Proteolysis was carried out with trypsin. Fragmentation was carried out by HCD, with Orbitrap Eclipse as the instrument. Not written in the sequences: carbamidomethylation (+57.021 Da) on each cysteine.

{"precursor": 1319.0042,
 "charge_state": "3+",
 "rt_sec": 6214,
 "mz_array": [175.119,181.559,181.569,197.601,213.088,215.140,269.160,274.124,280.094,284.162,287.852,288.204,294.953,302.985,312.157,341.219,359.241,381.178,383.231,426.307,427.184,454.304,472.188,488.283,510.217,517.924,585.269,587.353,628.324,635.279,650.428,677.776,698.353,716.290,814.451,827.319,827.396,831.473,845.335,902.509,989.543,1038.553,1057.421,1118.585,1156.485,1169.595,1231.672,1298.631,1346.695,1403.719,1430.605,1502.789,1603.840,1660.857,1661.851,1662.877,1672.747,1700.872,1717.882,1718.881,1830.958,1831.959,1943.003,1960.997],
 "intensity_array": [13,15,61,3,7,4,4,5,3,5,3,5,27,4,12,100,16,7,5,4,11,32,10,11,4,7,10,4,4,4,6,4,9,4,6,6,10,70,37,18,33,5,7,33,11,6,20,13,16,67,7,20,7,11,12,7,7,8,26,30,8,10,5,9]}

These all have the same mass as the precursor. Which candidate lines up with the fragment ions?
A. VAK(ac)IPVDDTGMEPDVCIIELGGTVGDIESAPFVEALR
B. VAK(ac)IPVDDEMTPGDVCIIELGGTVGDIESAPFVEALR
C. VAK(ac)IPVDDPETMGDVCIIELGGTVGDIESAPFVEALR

A
Matching b and y ions: 25 for A, 22 for B and 22 for C.

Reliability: confident
Ion assignments:
- b3, 341.219
- y7, 831.473
- y13, 1403.719
- y9, 989.543
- y10, 1118.585
- b4, 454.304
- y17 isotope, 1718.881
- y17, 1717.882
- y11, 1231.672
- y14, 1502.789
- y8, 902.509
- y3, 359.241
- y12, 1346.695
- y1, 175.119
- b12, 1298.631
- y16 isotope, 1661.851
- int PVD, 312.157
- y4, 488.283
- y16, 1660.857
- int PVDD, 427.184
- y18 isotope, 1831.959
- int PDVC, 472.188
- int PDVCI, 585.269
- b13++, 698.353
- y18, 1830.958
- int PD, 213.088
- y15, 1603.840
- b6, 650.428
- b11, 1169.595
- y7-NH3, 814.451
- y2, 288.204
- b7++, 383.231
- int CI, 274.124
- b10, 1038.553
- y5, 587.353
- a4, 426.307